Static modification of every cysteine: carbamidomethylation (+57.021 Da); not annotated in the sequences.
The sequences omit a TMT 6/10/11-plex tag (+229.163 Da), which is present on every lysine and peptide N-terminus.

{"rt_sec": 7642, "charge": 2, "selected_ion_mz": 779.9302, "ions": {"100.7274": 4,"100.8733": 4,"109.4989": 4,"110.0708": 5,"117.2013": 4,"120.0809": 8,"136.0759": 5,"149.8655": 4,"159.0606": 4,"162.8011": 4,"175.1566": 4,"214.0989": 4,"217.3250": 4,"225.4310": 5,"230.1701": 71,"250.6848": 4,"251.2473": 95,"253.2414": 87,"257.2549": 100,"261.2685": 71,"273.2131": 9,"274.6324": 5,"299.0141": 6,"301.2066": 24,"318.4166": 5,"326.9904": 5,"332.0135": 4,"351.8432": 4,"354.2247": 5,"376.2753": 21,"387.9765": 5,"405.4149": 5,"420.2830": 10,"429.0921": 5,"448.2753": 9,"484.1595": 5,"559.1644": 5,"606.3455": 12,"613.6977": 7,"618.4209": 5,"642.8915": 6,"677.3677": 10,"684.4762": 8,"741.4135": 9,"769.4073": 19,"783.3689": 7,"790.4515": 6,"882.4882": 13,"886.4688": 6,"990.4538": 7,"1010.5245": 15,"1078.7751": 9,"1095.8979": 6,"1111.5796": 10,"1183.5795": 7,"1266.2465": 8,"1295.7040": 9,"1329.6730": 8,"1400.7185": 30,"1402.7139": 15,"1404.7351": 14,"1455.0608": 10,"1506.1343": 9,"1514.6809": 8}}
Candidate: AFTGYLGEDK (almost certain)
PTMs: only the fixed ones
Chemical formula: C66[13C]8H113N13[15N]2O21
Precursor error: +0.9 ppm
Cleavages seen: 7 of 9
Species: Mytilus galloprovincialis
Residues the ladder does not order: G7-D9
Fragment assignments:
| m/z | ion |
|---|---|
| 120.0809 | Imm-F |
| 136.0759 | Imm-Y |
| 230.1701 | whole tag |
| 273.2131 | a(1)+ |
| 301.2066 | b(1)+ |
| 376.2753 | y(1)+ |
| 420.2830 | a(2)+ |
| 448.2753 | b(2)+ |
| 606.3455 | b(4)+ |
| 677.3677 | y(4)+ |
| 741.4135 | a(5)+ |
| 769.4073 | b(5)+ |
| 790.4515 | y(5)+ |
| 882.4882 | b(6)+ |
| 1010.5245 | y(7)+ |
| 1111.5796 | y(8)+ |
| 1183.5795 | b(9)+ |

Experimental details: The sample comes from Mytilus galloprovincialis. The sample: run type: fraction series; material: gills; mixed conditions: control, solvent control (acetone) and TDCPP 10 µg/L at 7 and 28 days; extract: high pH reversed-phase peptide fraction; fraction: fraction 5. Digested with trypsin. Tandem mass spectra were obtained on LTQ Orbitrap Elite.